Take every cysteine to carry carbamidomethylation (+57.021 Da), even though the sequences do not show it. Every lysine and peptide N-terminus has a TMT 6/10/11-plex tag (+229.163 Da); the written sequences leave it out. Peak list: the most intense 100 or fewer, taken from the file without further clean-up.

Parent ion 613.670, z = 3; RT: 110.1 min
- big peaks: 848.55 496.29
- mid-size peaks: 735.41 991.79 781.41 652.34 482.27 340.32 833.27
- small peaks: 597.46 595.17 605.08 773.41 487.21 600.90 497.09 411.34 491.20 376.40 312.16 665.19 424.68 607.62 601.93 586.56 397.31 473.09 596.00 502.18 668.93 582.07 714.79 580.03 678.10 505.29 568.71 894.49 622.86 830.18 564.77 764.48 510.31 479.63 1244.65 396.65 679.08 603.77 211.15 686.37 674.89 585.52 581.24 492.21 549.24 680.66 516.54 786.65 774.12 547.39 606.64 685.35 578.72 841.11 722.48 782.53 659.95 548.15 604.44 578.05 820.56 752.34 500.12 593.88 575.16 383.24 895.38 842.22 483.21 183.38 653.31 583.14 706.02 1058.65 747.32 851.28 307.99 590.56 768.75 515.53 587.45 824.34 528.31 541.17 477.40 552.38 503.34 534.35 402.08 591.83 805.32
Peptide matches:
- GDFEGLPLEGIAVHR (near certain)
Elemental formula: C80[13C]4H132N21[15N]O24
Calculated monoisotopic mass: 1837.9889 Da
Matched intensity: 52%
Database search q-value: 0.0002
Protein's organism: Paratrimastix pyriformis
Residues whose order the peaks leave open: G1-D2, E4-G5
Assignments: 312.16: y2; 402.08: b2; 411.34: y3; 424.68: b6++; 482.27: y4; 483.21: y4 isotope; 487.21: y9-H2O++; 496.29: y9++; 549.24: b3; 595.17: y5; 652.34: y6; 653.31: y6 isotope; 735.41: b5; 781.41: y7; 782.53: y7 isotope; 833.27: b14++; 848.55: b6; 894.49: y8; 895.38: y8 isotope; 991.79: y9; 1058.65: b8; 1244.65: b10

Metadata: The specimen is from Paratrimastix pyriformis. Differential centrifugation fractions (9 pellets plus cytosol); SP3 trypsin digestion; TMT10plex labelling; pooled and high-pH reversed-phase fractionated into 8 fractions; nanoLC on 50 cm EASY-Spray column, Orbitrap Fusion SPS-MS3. Conditions of this sample: material: cells; tmt channels: differential centrifugation subcellular fractions (LOPIT). Digestion was done with trypsin. Instrument: Orbitrap Fusion, CID. MS2 resolution: low (0.5 m/z tolerance).